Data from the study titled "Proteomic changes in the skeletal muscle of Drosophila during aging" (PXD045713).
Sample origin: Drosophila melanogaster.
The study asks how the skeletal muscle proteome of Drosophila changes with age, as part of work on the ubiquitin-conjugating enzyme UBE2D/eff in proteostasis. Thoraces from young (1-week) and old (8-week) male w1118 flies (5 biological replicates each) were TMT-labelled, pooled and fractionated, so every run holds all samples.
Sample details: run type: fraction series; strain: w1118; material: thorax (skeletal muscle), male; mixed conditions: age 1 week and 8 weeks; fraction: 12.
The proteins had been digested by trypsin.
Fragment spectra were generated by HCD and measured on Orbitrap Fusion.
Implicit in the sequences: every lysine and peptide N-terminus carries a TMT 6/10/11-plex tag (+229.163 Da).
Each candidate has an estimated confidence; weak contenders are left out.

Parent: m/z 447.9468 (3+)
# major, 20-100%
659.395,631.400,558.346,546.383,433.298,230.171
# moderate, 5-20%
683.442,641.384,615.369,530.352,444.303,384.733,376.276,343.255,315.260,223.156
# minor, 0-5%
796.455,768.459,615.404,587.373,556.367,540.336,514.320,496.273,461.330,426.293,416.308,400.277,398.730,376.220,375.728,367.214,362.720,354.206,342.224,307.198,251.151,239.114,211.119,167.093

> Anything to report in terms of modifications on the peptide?
Nope.

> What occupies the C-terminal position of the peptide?
The residue is lysine (K).

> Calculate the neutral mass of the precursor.
That works out to 1340.819 Da: (m/z − 1.00728) × 3.

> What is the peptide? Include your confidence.
LTNTHLGK
Confidence: 99%

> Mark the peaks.
internal TH-CO at 211.119; internal HL-CO at 223.156; intact tag at 230.171; internal TH at 239.114; internal HL at 251.151; a1 at 315.260; y4^2+ at 342.224; b1 at 343.255; y1 at 376.276; b5^2+ at 398.730; a2 at 416.308; b2-H2O at 426.293; y2 at 433.298; b2 at 444.303; a3 at 530.352; b3-H2O at 540.336; y3 at 546.383; b3 at 558.346; a4 at 631.400; b4-H2O at 641.384; b4 at 659.395; y4 at 683.442; a5 at 768.459; b5 at 796.455

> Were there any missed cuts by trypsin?
No, none.

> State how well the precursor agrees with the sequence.
The calculated m/z is 447.9467, so the error is +0.3 ppm.